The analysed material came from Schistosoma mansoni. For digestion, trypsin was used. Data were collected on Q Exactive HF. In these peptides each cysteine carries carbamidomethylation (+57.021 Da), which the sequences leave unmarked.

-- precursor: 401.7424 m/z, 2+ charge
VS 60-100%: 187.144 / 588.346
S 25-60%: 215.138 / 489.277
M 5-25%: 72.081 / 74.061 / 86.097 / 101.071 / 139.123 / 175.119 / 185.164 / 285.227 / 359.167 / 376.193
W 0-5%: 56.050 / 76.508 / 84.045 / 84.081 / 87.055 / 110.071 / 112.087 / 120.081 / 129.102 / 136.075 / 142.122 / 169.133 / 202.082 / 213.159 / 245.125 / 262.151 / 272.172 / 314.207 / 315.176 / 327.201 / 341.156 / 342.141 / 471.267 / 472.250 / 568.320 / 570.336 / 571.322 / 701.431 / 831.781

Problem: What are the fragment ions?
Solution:
y1 175.119
y2 262.151
y3 376.193
y4 489.277
y5 588.346
y6 701.431
b2 215.138
b3 314.207
y2-NH3 245.125
y3-NH3 359.167
y4-H2O 471.267
y4-NH3 472.250
y5-H2O 570.336
y5-NH3 571.322
a1 74.061
a2 187.144
int(LV-CO) 185.164
int(NS) 202.082
int(LV) 213.159
int(VIN) 327.201
immonium V 72.081
immonium L/I 86.097
immonium N 87.055
immonium R-NH3 112.087

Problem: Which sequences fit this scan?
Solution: TLVINSR [0.99]

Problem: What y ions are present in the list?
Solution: y1, y2, y3, y4, y5 and y6.

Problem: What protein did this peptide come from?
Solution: Putative hsp40, subfamily A, members 1,2,4 (G4V805), residues 284 to 290.